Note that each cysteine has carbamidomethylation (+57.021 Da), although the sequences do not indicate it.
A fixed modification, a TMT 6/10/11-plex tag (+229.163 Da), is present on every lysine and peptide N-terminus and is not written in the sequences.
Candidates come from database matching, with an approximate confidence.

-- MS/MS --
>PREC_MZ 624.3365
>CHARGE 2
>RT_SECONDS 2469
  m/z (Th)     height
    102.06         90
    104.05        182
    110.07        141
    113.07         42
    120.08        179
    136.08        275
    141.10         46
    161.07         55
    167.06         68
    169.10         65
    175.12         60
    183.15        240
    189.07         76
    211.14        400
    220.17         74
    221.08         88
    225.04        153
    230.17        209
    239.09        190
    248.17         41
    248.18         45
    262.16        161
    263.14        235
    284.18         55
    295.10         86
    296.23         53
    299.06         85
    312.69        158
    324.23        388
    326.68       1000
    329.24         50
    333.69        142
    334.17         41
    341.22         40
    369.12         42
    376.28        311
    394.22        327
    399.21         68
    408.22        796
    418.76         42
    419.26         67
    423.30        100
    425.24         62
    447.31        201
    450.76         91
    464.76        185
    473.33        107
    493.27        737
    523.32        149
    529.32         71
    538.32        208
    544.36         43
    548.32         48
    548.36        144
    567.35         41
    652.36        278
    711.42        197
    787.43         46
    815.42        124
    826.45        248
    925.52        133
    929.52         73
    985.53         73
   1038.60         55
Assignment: VGHEYLGML
Conf.: fairly high
Modified residues: only the fixed ones; Chemical formula: C54[13C]4H91N12[15N]O15S; Calculated monoisotopic mass: 1246.6583 Da; Share of listed intensity explained: 47%; Bond coverage: 6 of 8; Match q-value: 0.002; Species: Oceanidesulfovibrio marinus; Measured neutral mass: 1246.658 Da
Fragment matches:
  326.68 b4++
  408.22 b5++
  493.27 b7++
  652.36 b4
  136.08 imm(Y)
  263.14 y2
  230.17 whole tag
  464.76 b6++
  104.05 imm(M)
  523.32 b3
  110.07 imm(H)
  815.42 b5
  102.06 imm(E)
  189.07 int(GM)
  985.53 b7
  399.21 b5-H2O++
  161.07 int(GM-CO)
  329.24 b1
  787.43 a5
  334.17 int(YLG)

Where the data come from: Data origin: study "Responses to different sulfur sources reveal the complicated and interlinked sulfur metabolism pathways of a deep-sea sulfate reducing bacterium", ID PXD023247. Taxon: Oceanidesulfovibrio marinus. The protein sample was treated with trypsin for digestion. Fragmentation was carried out by HCD, with Q Exactive Plus as the instrument.